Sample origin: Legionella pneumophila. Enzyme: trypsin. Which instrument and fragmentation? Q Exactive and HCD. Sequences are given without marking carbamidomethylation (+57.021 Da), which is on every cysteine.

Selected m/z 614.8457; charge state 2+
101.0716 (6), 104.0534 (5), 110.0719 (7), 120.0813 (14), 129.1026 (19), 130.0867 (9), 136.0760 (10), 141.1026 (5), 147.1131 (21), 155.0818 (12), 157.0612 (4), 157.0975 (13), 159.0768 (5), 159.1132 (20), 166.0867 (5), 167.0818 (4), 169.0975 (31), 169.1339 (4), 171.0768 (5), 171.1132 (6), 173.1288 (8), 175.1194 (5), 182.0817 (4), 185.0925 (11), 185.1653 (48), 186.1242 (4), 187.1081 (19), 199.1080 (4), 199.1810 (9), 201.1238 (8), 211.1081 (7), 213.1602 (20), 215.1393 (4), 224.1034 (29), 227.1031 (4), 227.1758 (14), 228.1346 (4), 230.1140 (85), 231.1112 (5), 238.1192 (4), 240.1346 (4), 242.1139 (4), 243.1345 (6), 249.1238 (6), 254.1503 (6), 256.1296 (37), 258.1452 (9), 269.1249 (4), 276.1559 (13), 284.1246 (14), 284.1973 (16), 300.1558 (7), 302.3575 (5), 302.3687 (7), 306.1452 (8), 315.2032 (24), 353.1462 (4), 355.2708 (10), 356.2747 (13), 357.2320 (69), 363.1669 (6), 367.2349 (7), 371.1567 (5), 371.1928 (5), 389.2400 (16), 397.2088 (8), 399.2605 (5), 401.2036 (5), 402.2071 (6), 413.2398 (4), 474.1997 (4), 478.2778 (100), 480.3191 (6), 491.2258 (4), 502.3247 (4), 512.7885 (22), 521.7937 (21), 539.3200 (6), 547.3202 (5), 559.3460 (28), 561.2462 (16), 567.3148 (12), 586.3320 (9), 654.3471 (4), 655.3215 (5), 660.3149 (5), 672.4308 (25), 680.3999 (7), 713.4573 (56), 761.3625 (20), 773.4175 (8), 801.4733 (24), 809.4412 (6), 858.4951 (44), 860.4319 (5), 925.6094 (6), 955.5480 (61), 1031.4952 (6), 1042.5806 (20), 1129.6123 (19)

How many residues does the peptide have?
The peptide is 12 residues long.

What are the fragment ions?
mz,ion
147.1131,y1 +K
276.1559,y2 +E
389.2400,y3 +I
502.3247,y4 +I
559.3460,y5 +G
672.4308,y6 +L
801.4733,y7 +E
858.4951,y8 +G
955.5480,y9 +P
478.2778,y9 2+
1042.5806,y10 +S
521.7937,y10 2+
1129.6123,y11 +S
187.1081,b2 +VS
371.1928,b4 +SP
129.1026,y1-H2O
130.0867,y1-NH3
258.1452,y2-H2O
512.7885,y10-H2O 2+
169.0975,b2-H2O
256.1296,b3-H2O
159.1132,a2
224.1034,internal SPG-H2O
242.1139,internal SPG
284.1246,internal PGE
284.1973,internal LGI
300.1558,internal GEL
371.1567,internal SPGE
397.2088,internal PGEL
413.2398,internal ELGI
567.3148,internal PGELGI

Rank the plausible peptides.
{"VSSPGELGIIEK": "near certain, 99%"}

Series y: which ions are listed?
y1, y2, y3, y4, y5, y6, y7, y8, y9, y10 and y11.

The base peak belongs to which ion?
m/z 478.2778: y9 2+, the last 9 residues (PGELGIIEK), charge 2+.

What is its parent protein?
histidine kinase (JBK99_00090, A0AAN5Q0P6), residues 232 to 243; number of other genes with the same peptide: 5.